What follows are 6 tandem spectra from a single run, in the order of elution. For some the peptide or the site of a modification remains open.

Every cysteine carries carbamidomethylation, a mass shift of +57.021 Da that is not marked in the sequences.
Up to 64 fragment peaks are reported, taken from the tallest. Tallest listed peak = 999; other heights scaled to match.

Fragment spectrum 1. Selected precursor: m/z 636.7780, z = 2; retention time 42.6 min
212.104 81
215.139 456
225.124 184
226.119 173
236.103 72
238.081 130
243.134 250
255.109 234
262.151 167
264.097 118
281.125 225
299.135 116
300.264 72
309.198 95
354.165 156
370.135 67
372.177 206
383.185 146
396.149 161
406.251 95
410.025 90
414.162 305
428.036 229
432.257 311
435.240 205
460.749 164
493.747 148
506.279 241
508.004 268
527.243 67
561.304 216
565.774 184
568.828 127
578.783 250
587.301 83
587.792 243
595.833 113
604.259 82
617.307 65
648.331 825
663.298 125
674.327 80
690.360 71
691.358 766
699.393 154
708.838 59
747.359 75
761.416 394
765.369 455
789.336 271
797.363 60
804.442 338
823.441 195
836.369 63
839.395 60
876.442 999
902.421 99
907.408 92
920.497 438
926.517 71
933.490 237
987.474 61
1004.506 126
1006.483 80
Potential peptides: {"S[+79.9663]TQDLSEGISR": "favoured", "ST[+79.9663]QDLSEGISR": "outside chance"}
What each peak is (best match): 262.151 y2, 299.135 b3-H3PO4, 414.162 b4-H3PO4, 432.257 y4, 493.747 y9-H2O^2, 527.243 b5-H3PO4, 561.304 y5, 587.792 parent-H3PO4^2, 648.331 y6, 761.416 y7, 876.442 y8, 987.474 y9-NH3, 1004.506 y9

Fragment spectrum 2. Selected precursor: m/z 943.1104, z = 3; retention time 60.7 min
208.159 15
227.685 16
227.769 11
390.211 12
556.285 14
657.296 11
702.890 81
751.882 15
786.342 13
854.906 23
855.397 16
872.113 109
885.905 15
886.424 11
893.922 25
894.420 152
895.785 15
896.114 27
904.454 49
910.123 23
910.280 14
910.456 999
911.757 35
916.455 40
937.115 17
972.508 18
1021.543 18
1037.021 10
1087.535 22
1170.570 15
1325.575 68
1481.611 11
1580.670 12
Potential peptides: {"DGGGVRDEGPAAAGDGLGRPLGPTPS[+79.9663]QSR": "favoured", "DGGGVRDEGPAAAGDGLGRPLGPT[+79.9663]PSQSR": "outside chance", "DGGGVRDEGPAAAGDGLGRPLGPTPSQS[+79.9663]R": "outside chance"}
What each peak is (best match): 390.211 y3, 556.285 y5-H3PO4, 657.296 b7, 702.890 y14-H3PO4^2, 751.882 y14^2, 786.342 b8, 854.906 b19^2, 894.420 b20-H2O^2, 910.456 parent-H3PO4^3, 937.115 parent-H2O^3, 972.508 y21-H3PO4^2, 1021.543 y10-H3PO4, 1037.021 b23^2, 1087.535 b24^2, 1170.570 b26-H3PO4^2, 1325.575 b15

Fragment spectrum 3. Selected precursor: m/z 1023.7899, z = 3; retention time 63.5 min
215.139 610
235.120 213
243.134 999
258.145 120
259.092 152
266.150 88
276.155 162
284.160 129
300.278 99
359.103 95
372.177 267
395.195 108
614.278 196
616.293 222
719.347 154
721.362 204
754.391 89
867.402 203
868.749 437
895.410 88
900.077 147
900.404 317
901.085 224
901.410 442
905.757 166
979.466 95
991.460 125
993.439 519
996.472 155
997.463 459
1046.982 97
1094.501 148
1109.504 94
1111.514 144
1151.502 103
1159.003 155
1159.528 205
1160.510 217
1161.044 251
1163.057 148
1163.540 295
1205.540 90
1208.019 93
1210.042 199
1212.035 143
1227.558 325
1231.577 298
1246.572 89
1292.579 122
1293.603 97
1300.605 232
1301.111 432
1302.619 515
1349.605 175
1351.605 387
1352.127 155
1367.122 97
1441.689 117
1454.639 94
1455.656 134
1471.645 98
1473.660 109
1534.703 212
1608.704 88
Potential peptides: {"IEEPSVVETTHQDS[+79.9663]PLPHPESTTSDEK": "favoured", "IEEPSVVET[+79.9663]THQDSPLPHPESTTSDEK": "outside chance", "IEEPSVVETT[+79.9663]HQDSPLPHPESTTSDEK": "outside chance"}
What each peak is (best match): 215.139 a2, 243.134 b2, 258.145 y2-H2O, 266.150 internal PSV-H2O, 276.155 y2, 284.160 internal PSV, 372.177 b3, 614.278 y11^2, 719.347 y13^2, 754.391 b7, 993.439 y9, 1109.504 y20-H3PO4^2, 1208.019 y21^2, 1227.558 y11, 1300.605 y24-H3PO4^2, 1301.111 y24-H3PO4^2+i, 1349.605 y24^2, 1534.703 b14-H3PO4

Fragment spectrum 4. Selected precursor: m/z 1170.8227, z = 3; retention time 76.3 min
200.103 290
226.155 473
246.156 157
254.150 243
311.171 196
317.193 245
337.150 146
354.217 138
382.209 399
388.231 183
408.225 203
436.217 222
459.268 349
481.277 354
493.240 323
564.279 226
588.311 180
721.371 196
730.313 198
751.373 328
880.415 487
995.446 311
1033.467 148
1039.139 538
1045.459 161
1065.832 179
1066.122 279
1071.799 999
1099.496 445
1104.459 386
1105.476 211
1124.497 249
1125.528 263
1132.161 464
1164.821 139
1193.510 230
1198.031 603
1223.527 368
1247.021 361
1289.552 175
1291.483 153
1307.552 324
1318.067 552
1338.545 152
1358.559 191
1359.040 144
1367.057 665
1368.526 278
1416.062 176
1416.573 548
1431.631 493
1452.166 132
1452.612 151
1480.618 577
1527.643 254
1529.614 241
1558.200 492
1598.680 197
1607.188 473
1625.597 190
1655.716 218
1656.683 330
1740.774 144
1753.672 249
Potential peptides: {"QAPGVGAVGGGS[+79.9663]PEREEVGAGYNS[+79.9663]EDEYEAAAAR": "secure"}
What each peak is: 200.103 b2, 246.156 y2, 254.150 internal PGV, 311.171 internal PGVG, 317.193 y3, 337.150 b4-NH3, 382.209 internal PGVGA, 388.231 y4, 436.217 b5-NH3, 459.268 y5, 481.277 internal PGVGAV, 493.240 b6-NH3, 564.279 b7-NH3, 588.311 y6, 751.373 y7, 880.415 y8, 995.446 y9, 1104.459 y32^3, 1124.497 y10, 1164.821 parent-H2O^3, 1193.510 y11-H3PO4, 1198.031 y22-H3PO4^2, 1247.021 y22^2, 1291.483 y11, 1307.552 y12-H3PO4, 1338.545 y25-H3PO4^2, 1367.057 y26-H3PO4^2, 1480.618 y29-H3PO4^2, 1527.643 y14-H3PO4, 1529.614 y29^2, 1598.680 y15-H3PO4, 1607.188 y32-H3PO4^2, 1625.597 y14, 1740.774 b18-NH3, 1753.672 y16

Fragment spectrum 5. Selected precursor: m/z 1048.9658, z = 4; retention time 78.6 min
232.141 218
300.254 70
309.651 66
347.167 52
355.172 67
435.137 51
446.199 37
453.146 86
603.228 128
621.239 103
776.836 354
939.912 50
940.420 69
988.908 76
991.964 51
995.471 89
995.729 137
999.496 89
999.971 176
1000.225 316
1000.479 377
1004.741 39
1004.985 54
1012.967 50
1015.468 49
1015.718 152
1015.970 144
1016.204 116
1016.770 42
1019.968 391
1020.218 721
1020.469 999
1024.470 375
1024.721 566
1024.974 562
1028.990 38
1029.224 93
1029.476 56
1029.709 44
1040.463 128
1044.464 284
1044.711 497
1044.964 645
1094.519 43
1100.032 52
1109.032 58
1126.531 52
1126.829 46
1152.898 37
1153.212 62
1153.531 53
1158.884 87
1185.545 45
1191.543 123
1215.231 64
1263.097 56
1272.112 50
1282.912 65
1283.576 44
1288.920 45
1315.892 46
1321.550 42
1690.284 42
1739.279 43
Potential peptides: {"ERS[+79.9663]PAPPPPAVFPAARPEPGDGLSS[+79.9663]PAGGSYETGDRDDGR": "favoured", "ERS[+79.9663]PAPPPPAVFPAARPEPGDGLS[+79.9663]SPAGGSYETGDRDDGR": "outside chance"}
What each peak is (best match): 232.141 y2, 309.651 y5^2, 347.167 y3, 355.172 b3-H3PO4, 435.137 b3-H2O, 446.199 y8^2, 453.146 b3, 603.228 b5-H2O, 621.239 b5, 776.836 y15^2, 939.912 y19-H3PO4^2, 940.420 y19-H3PO4^2+i, 988.908 y19^2, 1024.470 parent-H3PO4^4, 1024.721 parent-H3PO4^4+i, 1024.974 parent-H3PO4^4+2i, 1044.464 parent-H2O^4, 1044.711 parent-NH3^4, 1044.964 parent-NH3^4+i, 1100.032 b21-H2O^2, 1109.032 b21^2, 1126.829 y33^3, 1191.543 y35^3, 1215.231 y36^3, 1272.112 b25-H3PO4^2, 1282.912 b37^3, 1739.279 b35-H3PO4^2

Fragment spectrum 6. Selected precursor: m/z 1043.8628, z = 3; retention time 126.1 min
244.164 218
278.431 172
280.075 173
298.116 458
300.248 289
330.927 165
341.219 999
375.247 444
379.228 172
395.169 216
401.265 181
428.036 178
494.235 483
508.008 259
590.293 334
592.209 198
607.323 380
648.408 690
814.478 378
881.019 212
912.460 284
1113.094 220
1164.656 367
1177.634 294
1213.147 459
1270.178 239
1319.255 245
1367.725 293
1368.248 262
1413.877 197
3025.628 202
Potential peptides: {"NS[+79.9663]NPVIAELSQAINSGTLLSKPS[+79.9663]PPLPPK": "probable"}
What each peak is: 244.164 y2, 298.116 b3-H3PO4, 341.219 y3, 395.169 b4-H3PO4, 494.235 b5-H3PO4, 592.209 b5, 607.323 b6-H3PO4, 648.408 y6, 814.478 y8-H3PO4, 912.460 y8, 1113.094 y21^2, 1177.634 y22^2, 1213.147 y23^2, 1367.725 y26^2

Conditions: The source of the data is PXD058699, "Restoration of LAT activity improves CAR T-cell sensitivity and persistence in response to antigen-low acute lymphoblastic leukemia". The sample under study is from Homo sapiens. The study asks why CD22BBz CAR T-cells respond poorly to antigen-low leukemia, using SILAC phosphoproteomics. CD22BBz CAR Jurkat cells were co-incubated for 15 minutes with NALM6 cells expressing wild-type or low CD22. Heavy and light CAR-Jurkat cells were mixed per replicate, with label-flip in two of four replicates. Recorded for this sample: strain: Jurkat (CD22BBz CAR clone) co-incubated with NALM6; material: cells; time: 15 min co-incubation; extract: phosphopeptides (TiO2 and Fe-NTA enrichment); fraction: high pH fraction 5. Proteolysis was carried out with trypsin. The spectra come from Q Exactive HF-X, and fragmentation was by HCD.